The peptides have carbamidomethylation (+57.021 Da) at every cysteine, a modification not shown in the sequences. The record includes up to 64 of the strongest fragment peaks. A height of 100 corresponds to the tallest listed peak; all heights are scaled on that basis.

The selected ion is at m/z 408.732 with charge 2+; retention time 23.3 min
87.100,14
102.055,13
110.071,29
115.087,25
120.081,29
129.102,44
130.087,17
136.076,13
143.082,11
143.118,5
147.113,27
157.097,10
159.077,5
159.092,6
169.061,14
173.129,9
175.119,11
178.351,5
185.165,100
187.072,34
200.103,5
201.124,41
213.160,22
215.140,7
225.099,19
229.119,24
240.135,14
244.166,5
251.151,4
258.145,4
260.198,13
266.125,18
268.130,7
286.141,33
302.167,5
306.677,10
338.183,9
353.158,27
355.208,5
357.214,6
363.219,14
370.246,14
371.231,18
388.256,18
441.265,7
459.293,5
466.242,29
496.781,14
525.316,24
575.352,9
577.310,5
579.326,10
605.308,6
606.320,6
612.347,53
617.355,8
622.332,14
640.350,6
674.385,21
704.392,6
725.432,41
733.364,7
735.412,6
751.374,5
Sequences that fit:
1. [+43.0058]-VGSAAQIK, likely, 65%
2. [+43.0058]-VGSAAQLK, unlikely, 20%
Leucine and isoleucine cannot be told apart here.
Measured neutral mass: 815.449 Da
Annotated peaks (top candidate):
a1: 115.087
y1-H2O: 129.102
y1-NH3: 130.087
b1: 143.082
y1: 147.113
b2: 200.103
y2: 260.198
y3-H2O: 370.246
y3-NH3: 371.231
y3: 388.256
y4: 459.293
y7: 674.385

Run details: Sample species: Arabidopsis thaliana. The sample: material: whole seedlings; time: 11 days old. Digested with trypsin. Instrument: Orbitrap Fusion Lumos (fragmentation by HCD).